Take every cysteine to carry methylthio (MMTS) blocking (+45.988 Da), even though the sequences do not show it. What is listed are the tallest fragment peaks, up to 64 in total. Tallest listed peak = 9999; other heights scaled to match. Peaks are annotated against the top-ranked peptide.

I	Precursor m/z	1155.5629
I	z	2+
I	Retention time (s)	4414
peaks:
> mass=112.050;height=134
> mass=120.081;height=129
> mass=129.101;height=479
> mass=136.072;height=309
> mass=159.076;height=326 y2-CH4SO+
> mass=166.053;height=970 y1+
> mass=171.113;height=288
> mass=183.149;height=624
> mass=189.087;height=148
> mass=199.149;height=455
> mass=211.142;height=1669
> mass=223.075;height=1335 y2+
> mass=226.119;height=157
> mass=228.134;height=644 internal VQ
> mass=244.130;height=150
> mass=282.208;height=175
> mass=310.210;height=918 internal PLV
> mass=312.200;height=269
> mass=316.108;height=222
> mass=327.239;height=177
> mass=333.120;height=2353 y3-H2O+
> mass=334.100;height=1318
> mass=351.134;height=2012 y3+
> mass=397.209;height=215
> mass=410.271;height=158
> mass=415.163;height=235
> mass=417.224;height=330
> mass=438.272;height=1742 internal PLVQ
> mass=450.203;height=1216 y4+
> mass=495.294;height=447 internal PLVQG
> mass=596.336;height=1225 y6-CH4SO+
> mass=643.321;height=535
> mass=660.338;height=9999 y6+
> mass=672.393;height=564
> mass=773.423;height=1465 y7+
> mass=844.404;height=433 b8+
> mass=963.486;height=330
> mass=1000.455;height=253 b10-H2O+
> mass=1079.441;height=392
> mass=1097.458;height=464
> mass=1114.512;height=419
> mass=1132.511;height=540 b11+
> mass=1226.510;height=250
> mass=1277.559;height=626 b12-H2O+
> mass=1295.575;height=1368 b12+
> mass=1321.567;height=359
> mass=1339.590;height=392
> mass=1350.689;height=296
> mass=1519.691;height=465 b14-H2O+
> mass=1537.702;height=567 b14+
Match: VVLSESNDSSNYLEIPLVQGM[Oxidation]
Confidence: 0.90
Not ruled out: none in contention
PTMs: oxidation on M21
Formula: C99H160N24O37S
Theoretical neutral mass: 2309.1097 Da
Precursor mass error: +0.7 ppm
Bonds covered: 9 of 20
Taxon: Saccharomyces cerevisiae
Cleavage: one end was not made by the enzyme
Residues whose order the peaks leave open: V1-D8, S9-N11, L13-E14, P16-L17

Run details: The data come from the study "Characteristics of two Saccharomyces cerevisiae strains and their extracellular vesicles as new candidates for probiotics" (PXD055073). Origin (species): Saccharomyces cerevisiae. Recorded for this sample: material: extracellular vesicles. Digest: trypsin. MS/MS acquired on Q Exactive.